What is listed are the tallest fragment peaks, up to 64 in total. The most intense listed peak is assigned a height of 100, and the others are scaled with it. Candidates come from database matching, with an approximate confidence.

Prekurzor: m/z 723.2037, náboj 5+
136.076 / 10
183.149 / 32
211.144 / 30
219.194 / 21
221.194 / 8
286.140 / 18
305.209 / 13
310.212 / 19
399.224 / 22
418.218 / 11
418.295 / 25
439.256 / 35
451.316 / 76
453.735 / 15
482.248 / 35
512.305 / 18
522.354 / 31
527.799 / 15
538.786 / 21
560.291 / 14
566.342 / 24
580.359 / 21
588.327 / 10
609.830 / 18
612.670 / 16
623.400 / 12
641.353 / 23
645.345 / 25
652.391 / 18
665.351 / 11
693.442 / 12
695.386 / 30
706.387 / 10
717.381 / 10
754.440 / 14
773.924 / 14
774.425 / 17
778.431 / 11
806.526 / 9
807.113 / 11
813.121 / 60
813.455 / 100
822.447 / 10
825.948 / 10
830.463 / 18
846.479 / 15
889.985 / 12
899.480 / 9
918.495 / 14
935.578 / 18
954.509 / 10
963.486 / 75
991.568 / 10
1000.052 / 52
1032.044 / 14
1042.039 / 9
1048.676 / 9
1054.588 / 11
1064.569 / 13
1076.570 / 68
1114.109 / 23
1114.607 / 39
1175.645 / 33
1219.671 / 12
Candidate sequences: {"[+304.2054]-IC[+57.0215]QEAGLVPIVEPEILIDGTHDLATTAK[+304.2054]": "99%"}
Chemical formula: C146[13C]14H267N39[15N]2O50S
Monoisotopic mass: 3610.9742 Da
Precursor mass error: +2.2 ppm
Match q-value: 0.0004
Neutral mass: 3610.982 Da
Labelled peaks: IDG internal = 286.140, LVP internal = 310.212, LIDG internal = 399.224, b1 = 418.295, PIVE internal = 439.256, y1 = 451.316, y7^2 = 512.305, y2 = 522.354, y3 = 623.400, PIVEPE internal = 665.351, b3 = 706.387, y11^2 = 717.381, y12^2 = 773.924, y12^2+i = 774.425, y20^3 = 813.121, y20^3+i = 813.455, y13^2 = 830.463, b6 = 963.486, y16^2 = 1000.052, y17^2 = 1064.569, b7 = 1076.570, y18^2 = 1114.109, y18^2+i = 1114.607, b8 = 1175.645

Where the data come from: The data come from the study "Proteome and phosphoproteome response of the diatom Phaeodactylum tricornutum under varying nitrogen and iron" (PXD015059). The sample was prepared from Phaeodactylum tricornutum. Recorded for this sample: material: cells. The digestion used trypsin. Note that the instrument was LTQ Orbitrap Velos.